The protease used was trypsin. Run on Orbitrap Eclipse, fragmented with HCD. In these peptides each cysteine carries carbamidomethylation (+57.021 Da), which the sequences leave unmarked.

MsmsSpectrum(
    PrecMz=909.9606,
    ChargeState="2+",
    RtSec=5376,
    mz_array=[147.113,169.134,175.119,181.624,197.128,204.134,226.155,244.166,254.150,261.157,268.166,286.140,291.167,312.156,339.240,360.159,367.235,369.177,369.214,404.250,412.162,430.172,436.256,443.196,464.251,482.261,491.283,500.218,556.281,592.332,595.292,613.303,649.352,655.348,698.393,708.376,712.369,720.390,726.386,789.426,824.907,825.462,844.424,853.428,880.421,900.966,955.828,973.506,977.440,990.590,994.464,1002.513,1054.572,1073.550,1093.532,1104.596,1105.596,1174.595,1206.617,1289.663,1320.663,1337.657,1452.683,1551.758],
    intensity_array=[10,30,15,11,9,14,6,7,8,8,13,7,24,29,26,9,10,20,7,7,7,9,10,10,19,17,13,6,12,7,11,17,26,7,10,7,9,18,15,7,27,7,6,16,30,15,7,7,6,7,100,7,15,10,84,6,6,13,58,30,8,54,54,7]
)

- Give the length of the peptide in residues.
  The peptide is 18 residues long.

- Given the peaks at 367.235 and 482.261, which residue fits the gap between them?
  Difference 115.026, in line with aspartate (D) (residue mass 115.027).

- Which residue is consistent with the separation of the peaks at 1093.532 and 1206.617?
  Measured gap 113.085 versus residue mass 113.084: a match to leucine or isoleucine (L/I).

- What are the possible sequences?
  LGPVDMLVNCAGTSLSGK (99%)

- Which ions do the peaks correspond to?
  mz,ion
994.464,y10
1093.532,y11
1206.617,y12
1452.683,y14
1337.657,y13
880.421,y9
169.134,int. PV-CO
312.156,int. PVD
824.907,y16^2+
649.352,y7
339.240,a4
291.167,y3
369.177,int. GPVD
464.251,b5-H2O
720.390,y8
482.261,b5
613.303,b6
726.386,b7
204.134,y2
268.166,b3
491.283,y5
556.281,int. PVDML
595.292,b6-H2O
698.393,a7
443.196,int. PVDM
367.235,b4
147.113,y1
360.159,int. DML
197.128,int. PV
254.150,int. GPV
1551.758,y15
655.348,int. PVDMLV
708.376,b7-H2O
825.462,b8
592.332,y6
404.250,y4
977.440,y10-NH3
Further peaks fit a co-eluting peptide: LPGTIYTAAEEIEAVGGK [z=2] - y3 261.157, b4 369.214, y10 1002.513, y11 1073.550, y12 1174.595